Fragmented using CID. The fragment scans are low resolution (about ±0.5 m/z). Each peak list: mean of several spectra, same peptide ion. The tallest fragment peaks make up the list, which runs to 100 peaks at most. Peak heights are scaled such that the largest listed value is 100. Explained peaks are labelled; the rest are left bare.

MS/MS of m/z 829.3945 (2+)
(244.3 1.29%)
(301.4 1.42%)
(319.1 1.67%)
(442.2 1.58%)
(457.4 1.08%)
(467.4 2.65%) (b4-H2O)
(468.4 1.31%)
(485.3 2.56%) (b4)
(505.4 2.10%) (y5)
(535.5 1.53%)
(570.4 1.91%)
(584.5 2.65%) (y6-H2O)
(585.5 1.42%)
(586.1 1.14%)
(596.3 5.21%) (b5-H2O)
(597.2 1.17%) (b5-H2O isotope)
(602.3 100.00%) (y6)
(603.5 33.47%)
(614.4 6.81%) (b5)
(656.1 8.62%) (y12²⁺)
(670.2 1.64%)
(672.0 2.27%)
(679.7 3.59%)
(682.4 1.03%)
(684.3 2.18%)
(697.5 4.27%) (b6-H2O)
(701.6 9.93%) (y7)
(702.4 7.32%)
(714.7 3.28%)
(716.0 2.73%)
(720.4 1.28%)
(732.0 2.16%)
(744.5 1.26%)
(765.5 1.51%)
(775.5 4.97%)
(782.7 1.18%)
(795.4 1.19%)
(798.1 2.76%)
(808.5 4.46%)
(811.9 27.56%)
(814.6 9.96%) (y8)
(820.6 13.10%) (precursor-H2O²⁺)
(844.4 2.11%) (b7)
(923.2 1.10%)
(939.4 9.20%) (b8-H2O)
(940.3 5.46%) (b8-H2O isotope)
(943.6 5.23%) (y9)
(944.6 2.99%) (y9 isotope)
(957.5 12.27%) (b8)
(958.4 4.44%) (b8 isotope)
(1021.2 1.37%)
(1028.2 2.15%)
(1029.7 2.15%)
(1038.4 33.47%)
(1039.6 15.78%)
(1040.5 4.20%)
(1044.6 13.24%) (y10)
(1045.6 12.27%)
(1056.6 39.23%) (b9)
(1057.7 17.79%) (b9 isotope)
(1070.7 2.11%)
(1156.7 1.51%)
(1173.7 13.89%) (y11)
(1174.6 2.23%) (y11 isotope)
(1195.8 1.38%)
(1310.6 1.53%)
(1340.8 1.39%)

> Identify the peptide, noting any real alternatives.
1. EAFHETELVPGEGSR (confidence 0.99)